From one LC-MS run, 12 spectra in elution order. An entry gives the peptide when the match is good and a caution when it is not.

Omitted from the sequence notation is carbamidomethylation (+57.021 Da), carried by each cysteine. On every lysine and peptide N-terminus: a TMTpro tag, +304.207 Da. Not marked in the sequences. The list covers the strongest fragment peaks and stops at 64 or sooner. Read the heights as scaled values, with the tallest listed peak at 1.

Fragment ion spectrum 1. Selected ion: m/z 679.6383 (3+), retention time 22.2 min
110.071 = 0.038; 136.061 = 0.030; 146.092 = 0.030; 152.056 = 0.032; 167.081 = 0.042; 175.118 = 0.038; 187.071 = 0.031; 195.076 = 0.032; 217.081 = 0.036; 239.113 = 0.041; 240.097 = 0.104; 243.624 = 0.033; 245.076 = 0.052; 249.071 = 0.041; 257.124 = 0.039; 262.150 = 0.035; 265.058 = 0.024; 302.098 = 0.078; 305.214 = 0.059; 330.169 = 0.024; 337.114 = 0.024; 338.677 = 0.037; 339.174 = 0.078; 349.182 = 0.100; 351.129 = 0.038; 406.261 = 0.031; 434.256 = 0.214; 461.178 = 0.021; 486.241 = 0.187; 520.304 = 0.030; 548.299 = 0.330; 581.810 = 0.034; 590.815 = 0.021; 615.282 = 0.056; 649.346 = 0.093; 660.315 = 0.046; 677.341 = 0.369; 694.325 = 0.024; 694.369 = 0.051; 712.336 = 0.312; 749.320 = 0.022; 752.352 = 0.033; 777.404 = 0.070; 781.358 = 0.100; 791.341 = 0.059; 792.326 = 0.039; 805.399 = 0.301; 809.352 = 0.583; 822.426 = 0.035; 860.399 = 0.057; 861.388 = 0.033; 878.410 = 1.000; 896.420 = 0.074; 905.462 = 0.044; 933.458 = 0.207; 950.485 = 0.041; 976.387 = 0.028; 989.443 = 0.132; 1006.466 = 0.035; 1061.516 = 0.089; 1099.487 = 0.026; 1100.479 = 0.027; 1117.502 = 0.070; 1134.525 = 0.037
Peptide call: ENEQQQPS[Phospho]PEHSSR [very high]
Monoisotopic mass: 2035.8921 Da; Error: +0.5 ppm; Backbone bonds with an ion: 12 of 13; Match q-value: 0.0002; Protein match: Zinc finger and BTB domain-containing protein 25 (Zbtb25, G3UW50); Order not fixed by the main ion series: P7-S8
Fragment annotation:
110.071	imm. H
175.118	y1
243.624	y4++
257.124	int QQ
262.150	y2
265.058	int PS[Phospho]
305.214	whole tag
349.182	y3
406.261	a1
434.256	b1
486.241	y4
520.304	a2
548.299	b2
615.282	y5
649.346	a3
660.315	b3-NH3
677.341	b3
694.325	y6-H2O
712.336	y6
777.404	a4
781.358	y7-H3PO4
805.399	b4
878.410	y8-H3PO4
905.462	a5
933.458	b5
976.387	y8
1006.466	y9-H3PO4
1061.516	b6
1134.525	y10-H3PO4

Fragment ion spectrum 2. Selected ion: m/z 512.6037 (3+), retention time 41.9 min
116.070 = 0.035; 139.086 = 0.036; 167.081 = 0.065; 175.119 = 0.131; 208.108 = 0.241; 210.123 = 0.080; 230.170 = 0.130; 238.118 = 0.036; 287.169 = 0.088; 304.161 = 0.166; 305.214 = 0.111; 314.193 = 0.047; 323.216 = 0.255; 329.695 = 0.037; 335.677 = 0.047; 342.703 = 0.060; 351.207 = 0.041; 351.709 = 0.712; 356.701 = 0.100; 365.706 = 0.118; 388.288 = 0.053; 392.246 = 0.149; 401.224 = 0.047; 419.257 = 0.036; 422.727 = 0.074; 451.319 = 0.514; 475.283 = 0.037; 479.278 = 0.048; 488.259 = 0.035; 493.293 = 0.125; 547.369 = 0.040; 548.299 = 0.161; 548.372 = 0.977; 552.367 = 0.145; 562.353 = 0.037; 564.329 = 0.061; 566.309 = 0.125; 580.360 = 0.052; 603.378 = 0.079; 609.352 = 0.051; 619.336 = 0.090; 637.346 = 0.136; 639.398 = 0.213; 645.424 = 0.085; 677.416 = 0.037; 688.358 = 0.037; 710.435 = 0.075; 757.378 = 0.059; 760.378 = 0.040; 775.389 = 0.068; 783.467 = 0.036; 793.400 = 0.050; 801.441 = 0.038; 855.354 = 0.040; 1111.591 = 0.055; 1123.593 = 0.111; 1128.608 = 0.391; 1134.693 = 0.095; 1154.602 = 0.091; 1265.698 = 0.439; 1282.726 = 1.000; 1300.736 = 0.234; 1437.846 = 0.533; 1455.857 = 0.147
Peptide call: SSSASS[Phospho]PPK [moderate]; else SSSAS[Phospho]SPPK [very low]
The doubt is over which residue is modified.
Protein match: Methyl-CpG-binding protein 2 (Mecp2, Q9Z2D6)
Fragment annotation (best match):
305.214	whole tag
323.216	y3++
392.246	b1
451.319	y1
479.278	b2
548.299	b3-H2O
548.372	y2
566.309	b3
609.352	a4
619.336	b4-H2O
637.346	b4
645.424	y3
793.400	b6-H3PO4

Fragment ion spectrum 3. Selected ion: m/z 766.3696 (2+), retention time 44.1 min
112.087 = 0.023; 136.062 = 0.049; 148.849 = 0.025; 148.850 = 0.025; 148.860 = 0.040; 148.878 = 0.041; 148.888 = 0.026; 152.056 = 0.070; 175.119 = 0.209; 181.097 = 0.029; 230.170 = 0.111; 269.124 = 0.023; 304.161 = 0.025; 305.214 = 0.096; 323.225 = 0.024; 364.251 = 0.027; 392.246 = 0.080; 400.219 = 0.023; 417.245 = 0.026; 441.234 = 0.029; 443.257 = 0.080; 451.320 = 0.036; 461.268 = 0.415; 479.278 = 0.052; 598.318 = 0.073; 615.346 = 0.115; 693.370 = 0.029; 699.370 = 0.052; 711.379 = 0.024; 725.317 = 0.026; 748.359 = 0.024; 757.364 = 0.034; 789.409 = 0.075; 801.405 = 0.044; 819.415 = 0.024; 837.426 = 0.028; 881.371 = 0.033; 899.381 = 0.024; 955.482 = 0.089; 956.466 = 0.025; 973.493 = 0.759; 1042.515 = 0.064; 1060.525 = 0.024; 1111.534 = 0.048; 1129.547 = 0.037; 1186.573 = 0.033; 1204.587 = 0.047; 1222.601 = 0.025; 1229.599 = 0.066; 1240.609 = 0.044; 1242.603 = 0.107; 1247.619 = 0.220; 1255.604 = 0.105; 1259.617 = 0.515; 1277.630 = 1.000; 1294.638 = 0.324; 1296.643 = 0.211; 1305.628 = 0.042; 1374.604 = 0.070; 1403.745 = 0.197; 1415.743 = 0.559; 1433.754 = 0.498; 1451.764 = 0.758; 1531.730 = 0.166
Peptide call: SS[Phospho]PSSSPTLER [very high]
Monoisotopic mass: 1530.7252 Da; Error: -0.3 ppm; Backbone bonds with an ion: 7 of 10; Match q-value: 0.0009; Protein match: Protocadherin 18 (Pcdh18, Q8VHR0); Order not fixed by the main ion series: P3-S4, P7-T8
Fragment annotation:
112.087	imm. R-NH3
175.119	y1
304.161	y2
305.214	whole tag
364.251	a1
392.246	b1
400.219	y3-NH3
417.245	y3
441.234	int PTLE
461.268	b2-H3PO4
598.318	y5-NH3
615.346	y5
725.317	b4-H2O
757.364	p-H2O++
789.409	y7
819.415	b6-H3PO4
899.381	b6-H2O
955.482	y9-H2O
956.466	y9-NH3
973.493	y9
1042.515	y10-H3PO4
1531.730	p

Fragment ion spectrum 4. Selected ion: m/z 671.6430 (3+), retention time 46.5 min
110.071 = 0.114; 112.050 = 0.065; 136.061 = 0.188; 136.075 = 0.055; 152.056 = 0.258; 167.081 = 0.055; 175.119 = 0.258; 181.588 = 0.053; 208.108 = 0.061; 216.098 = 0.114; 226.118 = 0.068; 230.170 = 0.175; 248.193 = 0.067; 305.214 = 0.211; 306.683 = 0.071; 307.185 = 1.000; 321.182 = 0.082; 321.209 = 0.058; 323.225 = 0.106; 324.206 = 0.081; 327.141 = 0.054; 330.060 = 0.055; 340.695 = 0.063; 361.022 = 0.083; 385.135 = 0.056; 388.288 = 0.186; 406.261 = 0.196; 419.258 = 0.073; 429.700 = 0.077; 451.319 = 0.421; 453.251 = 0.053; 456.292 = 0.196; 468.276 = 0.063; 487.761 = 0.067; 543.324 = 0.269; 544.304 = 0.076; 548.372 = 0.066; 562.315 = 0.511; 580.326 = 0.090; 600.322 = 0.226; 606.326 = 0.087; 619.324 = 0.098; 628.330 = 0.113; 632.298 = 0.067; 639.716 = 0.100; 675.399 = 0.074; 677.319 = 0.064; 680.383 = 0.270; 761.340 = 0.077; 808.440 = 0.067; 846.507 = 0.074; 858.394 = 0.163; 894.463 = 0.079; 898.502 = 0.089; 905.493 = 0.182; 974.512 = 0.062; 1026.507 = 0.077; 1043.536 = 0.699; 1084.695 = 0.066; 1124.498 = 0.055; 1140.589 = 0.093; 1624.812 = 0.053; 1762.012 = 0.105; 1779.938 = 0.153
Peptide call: TSS[Phospho]PPSS[Phospho]PQHSPALR [high]; else TS[Phospho]SPPSS[Phospho]PQHSPALR [very low]; else TSSPPS[Phospho]S[Phospho]PQHSPALR [very low]
The doubt is over which residue is modified.
Monoisotopic mass: 2011.9090 Da; Error: -0.9 ppm; Backbone bonds with an ion: 8 of 14; Protein match: PR domain zinc finger protein 2 (Prdm2, A2A7B5); Order not fixed by the main ion series: S2-S3, P4-S7, P12-L14
Fragment annotation (best match):
110.071	imm. H
175.119	y1
305.214	whole tag
340.695	y6++
406.261	b1
453.251	y8++
456.292	y4
487.761	y9-H3PO4++
543.324	y5
562.315	b3-H3PO4
628.330	y12-H3PO4++
632.298	a3
677.319	y12++
680.383	y6
808.440	y7
905.493	y8
974.512	y9-H3PO4

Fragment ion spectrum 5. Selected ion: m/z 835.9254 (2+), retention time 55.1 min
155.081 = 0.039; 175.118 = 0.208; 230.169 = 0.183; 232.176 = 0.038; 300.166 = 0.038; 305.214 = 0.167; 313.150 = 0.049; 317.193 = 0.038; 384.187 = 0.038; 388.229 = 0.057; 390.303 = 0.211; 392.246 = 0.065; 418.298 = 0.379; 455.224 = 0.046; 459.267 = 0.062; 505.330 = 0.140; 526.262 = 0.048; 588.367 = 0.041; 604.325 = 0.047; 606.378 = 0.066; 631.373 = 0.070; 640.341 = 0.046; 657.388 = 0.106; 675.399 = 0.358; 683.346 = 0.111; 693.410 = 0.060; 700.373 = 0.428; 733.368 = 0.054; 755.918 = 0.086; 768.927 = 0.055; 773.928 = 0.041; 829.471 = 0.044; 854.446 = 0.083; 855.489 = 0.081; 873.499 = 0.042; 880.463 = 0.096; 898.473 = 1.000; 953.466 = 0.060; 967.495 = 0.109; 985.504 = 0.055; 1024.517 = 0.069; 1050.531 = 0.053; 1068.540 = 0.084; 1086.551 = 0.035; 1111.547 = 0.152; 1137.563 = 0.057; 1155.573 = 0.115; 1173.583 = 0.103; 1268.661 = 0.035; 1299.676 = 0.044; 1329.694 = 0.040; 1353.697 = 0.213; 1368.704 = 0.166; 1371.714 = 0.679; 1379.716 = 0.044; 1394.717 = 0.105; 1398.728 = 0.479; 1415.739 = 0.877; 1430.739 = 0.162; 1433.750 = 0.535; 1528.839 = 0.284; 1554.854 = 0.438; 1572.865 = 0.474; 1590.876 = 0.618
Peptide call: LSTS[Phospho]PTPGSAAAAR [high]
Monoisotopic mass: 1669.8361 Da; Error: +0.1 ppm; Backbone bonds with an ion: 9 of 13; Protein match: Serine/threonine-protein kinase tousled-like 1 (Tlk1, Q8C0V0); Order not fixed by the main ion series: P5-T6, P7-S9
Fragment annotation:
175.118	y1
300.166	y3-NH3
305.214	whole tag
313.150	int PGSA
317.193	y3
384.187	int PGSAA
388.229	y4
390.303	a1
418.298	b1
455.224	int PGSAAA
459.267	y5
505.330	b2
588.367	b3-H2O
606.378	b3
675.399	b4-H3PO4
683.346	y8-NH3
700.373	y8
873.499	b6-H3PO4
880.463	y10-H2O
898.473	y10
953.466	b6-H2O
967.495	y11-H3PO4
1155.573	y13-H3PO4

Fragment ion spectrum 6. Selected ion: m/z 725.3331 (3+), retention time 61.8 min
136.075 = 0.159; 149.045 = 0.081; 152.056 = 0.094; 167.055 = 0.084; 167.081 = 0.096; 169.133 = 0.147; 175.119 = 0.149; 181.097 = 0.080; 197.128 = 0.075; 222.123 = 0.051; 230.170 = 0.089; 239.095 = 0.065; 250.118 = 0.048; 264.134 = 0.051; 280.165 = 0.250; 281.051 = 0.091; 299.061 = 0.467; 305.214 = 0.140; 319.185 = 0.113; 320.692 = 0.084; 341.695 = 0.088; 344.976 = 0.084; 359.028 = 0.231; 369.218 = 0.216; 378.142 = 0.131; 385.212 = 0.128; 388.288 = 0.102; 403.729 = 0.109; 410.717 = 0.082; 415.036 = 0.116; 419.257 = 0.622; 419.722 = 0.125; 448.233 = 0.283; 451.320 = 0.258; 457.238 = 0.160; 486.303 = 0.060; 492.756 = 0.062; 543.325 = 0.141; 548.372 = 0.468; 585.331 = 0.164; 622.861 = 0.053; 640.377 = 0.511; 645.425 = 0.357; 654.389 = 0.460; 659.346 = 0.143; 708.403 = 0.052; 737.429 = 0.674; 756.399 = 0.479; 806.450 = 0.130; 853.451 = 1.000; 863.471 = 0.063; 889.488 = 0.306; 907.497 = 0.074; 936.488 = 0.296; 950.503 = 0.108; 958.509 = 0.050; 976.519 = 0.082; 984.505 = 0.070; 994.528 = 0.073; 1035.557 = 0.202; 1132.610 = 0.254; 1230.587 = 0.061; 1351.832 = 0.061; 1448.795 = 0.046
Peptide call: NPS[Phospho]PSSGASTS[Phospho]PPGPTLR [very high]
Monoisotopic mass: 2172.9778 Da; Error: -0.2 ppm; Backbone bonds with an ion: 6 of 17; Order not fixed by the main ion series: P2-S11, P15-L17
Fragment annotation:
175.119	y1
305.214	whole tag
320.692	y6++
369.218	y7++
403.729	y8-H3PO4++
419.257	b1
486.303	y4
543.325	y5
585.331	b3-H3PO4
640.377	y6
737.429	y7
806.450	y8-H3PO4
907.497	y9-H3PO4
984.505	b8-H3PO4
994.528	y10-H3PO4

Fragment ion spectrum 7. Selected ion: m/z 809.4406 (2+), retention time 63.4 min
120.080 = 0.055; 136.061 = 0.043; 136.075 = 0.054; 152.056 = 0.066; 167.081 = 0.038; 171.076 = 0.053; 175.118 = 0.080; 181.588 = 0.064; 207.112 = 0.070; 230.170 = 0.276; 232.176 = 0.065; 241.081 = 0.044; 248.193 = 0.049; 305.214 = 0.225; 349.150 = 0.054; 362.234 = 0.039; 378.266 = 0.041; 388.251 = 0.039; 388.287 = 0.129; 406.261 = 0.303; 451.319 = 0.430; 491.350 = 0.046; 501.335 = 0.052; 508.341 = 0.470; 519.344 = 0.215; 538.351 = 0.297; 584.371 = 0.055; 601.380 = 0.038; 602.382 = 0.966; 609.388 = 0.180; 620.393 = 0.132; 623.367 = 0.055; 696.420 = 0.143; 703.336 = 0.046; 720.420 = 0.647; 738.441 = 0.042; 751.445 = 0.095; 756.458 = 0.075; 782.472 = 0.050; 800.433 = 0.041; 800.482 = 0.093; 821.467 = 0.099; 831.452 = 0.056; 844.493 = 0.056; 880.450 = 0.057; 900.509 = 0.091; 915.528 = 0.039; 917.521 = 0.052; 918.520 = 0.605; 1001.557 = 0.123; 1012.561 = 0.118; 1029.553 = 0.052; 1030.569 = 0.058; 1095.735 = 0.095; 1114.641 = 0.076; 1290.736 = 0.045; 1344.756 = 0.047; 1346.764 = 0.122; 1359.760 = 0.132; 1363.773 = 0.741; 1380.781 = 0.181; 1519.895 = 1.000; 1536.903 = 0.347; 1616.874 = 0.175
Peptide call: TLT[Phospho]PTPDGK [very high]
Monoisotopic mass: 1616.8672 Da; Error: -0.3 ppm; Backbone bonds with an ion: 8 of 8; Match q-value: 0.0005; Protein match: Rho guanine nucleotide exchange factor 1 (Arhgef1, Q61210); Order not fixed by the main ion series: none
Fragment annotation:
305.214	whole tag
378.266	a1
406.261	b1
451.319	y1
491.350	a2
501.335	b2-H2O
508.341	y2
519.344	b2
602.382	b3-H3PO4
623.367	y3
720.420	y4
800.433	p-H2O++
800.482	b5-H3PO4
821.467	y5
880.450	b5-H2O
900.509	y6-H2O
918.520	y6
1001.557	y7-H3PO4
1012.561	b7-H3PO4
1114.641	y8-H3PO4

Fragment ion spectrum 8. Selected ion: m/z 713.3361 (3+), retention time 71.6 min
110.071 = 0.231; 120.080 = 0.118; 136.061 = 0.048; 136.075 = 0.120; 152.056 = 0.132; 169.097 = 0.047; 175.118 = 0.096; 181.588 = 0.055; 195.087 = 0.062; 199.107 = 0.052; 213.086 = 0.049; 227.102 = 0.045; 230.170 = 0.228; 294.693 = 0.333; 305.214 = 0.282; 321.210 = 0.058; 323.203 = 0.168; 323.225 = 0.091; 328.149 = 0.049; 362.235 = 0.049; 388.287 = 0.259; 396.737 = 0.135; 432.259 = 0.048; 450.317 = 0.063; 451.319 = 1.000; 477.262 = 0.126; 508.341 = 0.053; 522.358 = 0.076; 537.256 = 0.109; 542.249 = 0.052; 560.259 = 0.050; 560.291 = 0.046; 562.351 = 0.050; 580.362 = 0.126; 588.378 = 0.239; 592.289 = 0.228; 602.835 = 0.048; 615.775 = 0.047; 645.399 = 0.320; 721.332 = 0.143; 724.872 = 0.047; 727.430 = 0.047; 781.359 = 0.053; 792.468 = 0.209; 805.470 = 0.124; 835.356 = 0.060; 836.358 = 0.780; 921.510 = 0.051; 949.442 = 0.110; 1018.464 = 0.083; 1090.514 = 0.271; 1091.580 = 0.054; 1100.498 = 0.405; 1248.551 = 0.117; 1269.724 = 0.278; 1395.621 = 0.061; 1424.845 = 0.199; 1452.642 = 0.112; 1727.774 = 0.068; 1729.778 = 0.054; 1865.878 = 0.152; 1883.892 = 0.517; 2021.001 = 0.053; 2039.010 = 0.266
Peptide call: GDDEDIS[Phospho]TEFGHK [moderate]; else GDDEDIST[Phospho]EFGHK [very low]
The doubt is over which residue is modified.
Protein match: Histidine-rich calcium-binding protein (Hrc, Q9WVE4)
Fragment annotation (best match):
110.071	imm. H
120.080	imm. F
195.087	int GH
294.693	y2++
305.214	whole tag
323.203	y3++
362.235	b1
396.737	y4++
451.319	y1
477.262	b2
588.378	y2
592.289	b3
602.835	y8-H3PO4++
645.399	y3
721.332	b4
724.872	y10-H3PO4++
792.468	y4
836.358	b5
921.510	y5
949.442	b6
1018.464	b7-H3PO4
1091.580	y7-H3PO4
1248.551	b9-H3PO4
1395.621	b10-H3PO4
1452.642	b11-H3PO4

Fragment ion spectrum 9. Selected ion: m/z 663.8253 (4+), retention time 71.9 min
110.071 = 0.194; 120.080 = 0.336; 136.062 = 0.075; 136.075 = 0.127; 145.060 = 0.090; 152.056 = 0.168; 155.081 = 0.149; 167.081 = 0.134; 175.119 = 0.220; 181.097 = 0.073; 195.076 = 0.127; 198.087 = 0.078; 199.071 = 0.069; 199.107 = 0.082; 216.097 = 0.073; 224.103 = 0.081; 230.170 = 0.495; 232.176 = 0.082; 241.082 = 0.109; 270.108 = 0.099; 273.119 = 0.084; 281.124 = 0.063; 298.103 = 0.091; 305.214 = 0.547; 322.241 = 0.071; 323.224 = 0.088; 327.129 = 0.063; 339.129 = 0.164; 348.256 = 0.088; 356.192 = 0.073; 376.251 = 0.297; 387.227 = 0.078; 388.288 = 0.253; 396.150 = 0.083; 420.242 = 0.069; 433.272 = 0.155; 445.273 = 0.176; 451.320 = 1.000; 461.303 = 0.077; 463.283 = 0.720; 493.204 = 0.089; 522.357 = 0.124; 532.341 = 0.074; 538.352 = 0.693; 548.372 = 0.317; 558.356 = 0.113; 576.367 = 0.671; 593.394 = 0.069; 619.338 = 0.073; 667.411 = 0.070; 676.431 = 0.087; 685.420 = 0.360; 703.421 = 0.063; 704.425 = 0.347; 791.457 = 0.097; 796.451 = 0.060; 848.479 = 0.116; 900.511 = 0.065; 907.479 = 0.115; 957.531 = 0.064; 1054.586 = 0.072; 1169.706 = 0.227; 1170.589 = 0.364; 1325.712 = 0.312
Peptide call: ASLQSGQEGPGDS[Phospho]PGSQFSK [high]
Monoisotopic mass: 2651.2725 Da; Error: -0.2 ppm; Backbone bonds with an ion: 12 of 19; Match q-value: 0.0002; Protein match: Forkhead box protein O1 (Foxo1, Q9R1E0); Order not fixed by the main ion series: Q7-S13, S16-Q17
Fragment annotation:
120.080	imm. F
145.060	int SG
155.081	int GP
198.087	int QS-H2O
216.097	int QS
270.108	int PGD
273.119	int QSG
305.214	whole tag
327.129	int GPGD
348.256	a1
376.251	b1
445.273	b2-H2O
451.320	y1
463.283	b2
538.352	y2
548.372	a3
558.356	b3-H2O
576.367	b3
667.411	y3-H2O
676.431	a4
685.420	y3
704.425	b4
791.457	b5
796.451	y4-NH3
848.479	b6
900.511	y5
957.531	y6
1054.586	y7

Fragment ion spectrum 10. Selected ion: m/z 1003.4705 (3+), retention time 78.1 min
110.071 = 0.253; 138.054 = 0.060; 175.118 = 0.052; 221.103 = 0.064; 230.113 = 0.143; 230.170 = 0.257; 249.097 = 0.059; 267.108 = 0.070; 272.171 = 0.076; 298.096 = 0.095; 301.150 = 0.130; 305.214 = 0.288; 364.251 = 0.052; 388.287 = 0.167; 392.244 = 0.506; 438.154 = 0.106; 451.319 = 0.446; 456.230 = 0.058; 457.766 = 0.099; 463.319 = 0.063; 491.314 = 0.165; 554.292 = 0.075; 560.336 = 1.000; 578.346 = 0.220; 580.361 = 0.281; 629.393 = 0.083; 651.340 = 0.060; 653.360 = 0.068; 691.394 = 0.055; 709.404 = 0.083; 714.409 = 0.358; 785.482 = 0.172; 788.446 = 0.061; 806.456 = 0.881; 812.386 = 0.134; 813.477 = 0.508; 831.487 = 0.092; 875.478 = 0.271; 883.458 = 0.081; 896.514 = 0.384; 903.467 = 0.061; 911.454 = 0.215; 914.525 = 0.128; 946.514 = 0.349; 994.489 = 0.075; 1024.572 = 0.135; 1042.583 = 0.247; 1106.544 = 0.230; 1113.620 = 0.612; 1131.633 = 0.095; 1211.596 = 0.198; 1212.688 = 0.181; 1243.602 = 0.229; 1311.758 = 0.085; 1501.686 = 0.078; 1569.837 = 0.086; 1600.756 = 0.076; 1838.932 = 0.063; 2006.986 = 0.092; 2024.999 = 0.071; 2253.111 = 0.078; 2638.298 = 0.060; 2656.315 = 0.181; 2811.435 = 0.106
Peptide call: SVS[Phospho]PGVTQAVVEEHCAS[Phospho]PEEK [very high]
Monoisotopic mass: 3007.3896 Da; Error: +0.0 ppm; Backbone bonds with an ion: 9 of 20; Protein match: Microtubule-associated protein 1B (Map1b, P14873); Order not fixed by the main ion series: S3-G5, T7-A9, V10-S17
Fragment annotation:
110.071	imm. H
230.113	int TQ
249.097	int EH-H2O
267.108	int EH
298.096	int HC
301.150	int TQA
305.214	whole tag
364.251	a1
392.244	b1
451.319	y1
463.319	a2
491.314	b2
554.292	int PGVTQA
560.336	b3-H3PO4
580.361	y2
691.394	y3-H2O
709.404	y3
714.409	b5-H3PO4
788.446	y4-H2O
806.456	y4
812.386	b5
813.477	b6-H3PO4
875.478	y5-H3PO4
883.458	a6
911.454	b6
914.525	b7-H3PO4
946.514	y6-H3PO4
994.489	b7-H2O
1042.583	b8-H3PO4
1106.544	y7-H3PO4
1113.620	b9-H3PO4
1211.596	b9
1212.688	b10-H3PO4
1243.602	y8-H3PO4
1311.758	b11-H3PO4
1501.686	y10-H3PO4
1569.837	b13-H3PO4
1600.756	y11-H3PO4
2253.111	y18-H3PO4

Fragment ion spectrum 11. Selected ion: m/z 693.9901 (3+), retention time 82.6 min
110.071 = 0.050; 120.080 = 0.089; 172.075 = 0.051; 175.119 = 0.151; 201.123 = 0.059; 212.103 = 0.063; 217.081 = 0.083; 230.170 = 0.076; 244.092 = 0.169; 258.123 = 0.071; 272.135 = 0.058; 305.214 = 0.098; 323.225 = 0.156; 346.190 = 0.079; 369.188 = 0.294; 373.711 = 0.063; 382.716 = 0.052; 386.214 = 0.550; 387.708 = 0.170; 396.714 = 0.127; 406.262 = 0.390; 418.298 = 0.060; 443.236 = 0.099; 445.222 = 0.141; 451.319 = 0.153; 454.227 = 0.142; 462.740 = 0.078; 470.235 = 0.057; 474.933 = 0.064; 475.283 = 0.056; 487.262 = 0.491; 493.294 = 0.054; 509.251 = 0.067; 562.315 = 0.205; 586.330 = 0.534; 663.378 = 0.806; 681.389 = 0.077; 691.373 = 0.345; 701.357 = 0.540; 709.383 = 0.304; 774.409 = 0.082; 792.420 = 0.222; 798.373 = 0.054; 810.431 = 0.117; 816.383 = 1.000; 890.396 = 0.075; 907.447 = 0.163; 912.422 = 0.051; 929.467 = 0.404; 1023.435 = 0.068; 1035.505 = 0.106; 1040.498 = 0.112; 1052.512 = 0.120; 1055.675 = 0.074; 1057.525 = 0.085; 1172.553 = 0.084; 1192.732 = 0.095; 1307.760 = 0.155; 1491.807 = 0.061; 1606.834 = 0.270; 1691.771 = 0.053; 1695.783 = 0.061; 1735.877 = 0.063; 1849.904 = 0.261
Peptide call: TSS[Phospho]FTDQLDDVTPNR [high]
Monoisotopic mass: 2078.9482 Da; Error: +0.1 ppm; Backbone bonds with an ion: 11 of 14; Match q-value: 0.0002; Protein match: Golgin subfamily A member 4 (Golga4, Q91VW5); Order not fixed by the main ion series: S3-T5, P13-N14
Fragment annotation:
120.080	imm. F
175.119	y1
201.123	int VT
212.103	int PN
217.081	int TD
244.092	int DQ
272.135	y2-NH3
305.214	whole tag
369.188	y3-NH3
386.214	y3
406.262	b1
470.235	y4-NH3
475.283	b2-H2O
487.262	y4
493.294	b2
562.315	b3-H3PO4
586.330	y5
701.357	y6
709.383	b4-H3PO4
798.373	y7-H2O
810.431	b5-H3PO4
816.383	y7
890.396	b5-H2O
929.467	y8
1023.435	b6
1040.498	y9-NH3
1057.525	y9
1172.553	y10

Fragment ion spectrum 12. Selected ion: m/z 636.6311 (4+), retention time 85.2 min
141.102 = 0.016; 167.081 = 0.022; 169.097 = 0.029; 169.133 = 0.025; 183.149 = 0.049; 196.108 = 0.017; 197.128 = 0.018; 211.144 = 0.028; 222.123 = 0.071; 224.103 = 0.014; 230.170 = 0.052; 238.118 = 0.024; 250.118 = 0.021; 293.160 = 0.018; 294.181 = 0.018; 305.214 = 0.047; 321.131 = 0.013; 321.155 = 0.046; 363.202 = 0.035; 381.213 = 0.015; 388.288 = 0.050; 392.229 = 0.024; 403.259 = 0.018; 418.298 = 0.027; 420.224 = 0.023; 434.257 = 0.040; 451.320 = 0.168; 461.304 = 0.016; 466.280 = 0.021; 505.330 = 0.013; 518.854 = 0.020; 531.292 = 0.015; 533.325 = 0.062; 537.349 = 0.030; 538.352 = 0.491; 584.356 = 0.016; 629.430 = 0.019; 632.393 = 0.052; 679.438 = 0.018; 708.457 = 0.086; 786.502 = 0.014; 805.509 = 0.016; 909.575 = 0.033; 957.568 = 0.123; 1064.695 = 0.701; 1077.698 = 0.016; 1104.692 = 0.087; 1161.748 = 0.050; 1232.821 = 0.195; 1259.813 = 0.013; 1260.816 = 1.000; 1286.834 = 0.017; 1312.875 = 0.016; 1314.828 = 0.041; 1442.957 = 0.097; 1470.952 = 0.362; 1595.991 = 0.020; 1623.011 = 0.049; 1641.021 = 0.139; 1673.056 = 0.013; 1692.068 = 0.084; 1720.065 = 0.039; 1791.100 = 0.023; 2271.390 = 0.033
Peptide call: EVVKPVPITS[Phospho]PAVSK [high]
Monoisotopic mass: 2542.4957 Da; Error: -0.2 ppm; Backbone bonds with an ion: 13 of 14; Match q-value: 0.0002; Protein match: PDZ and LIM domain protein 5 (Pdlim5, Q8CI51); Order not fixed by the main ion series: A12-V13
Fragment annotation:
141.102	int PA-CO
169.097	int PA
169.133	int PV-CO
183.149	int PI-CO
197.128	int PV
211.144	int PI
294.181	int PVP
305.214	whole tag
403.259	y5++
434.257	b1
451.320	y1
505.330	a2
533.325	b2
538.352	y2
629.430	int VKP
632.393	b3
679.438	b7++
708.457	y4
786.502	b9++
805.509	y5
1064.695	b4
1161.748	b5
1232.821	a6
1260.816	b6
1442.957	a8
1470.952	b8
1641.021	b10-H3PO4

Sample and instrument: Sample organism: Mus musculus. Protease: trypsin. For these measurements the instrument was Orbitrap Fusion Lumos.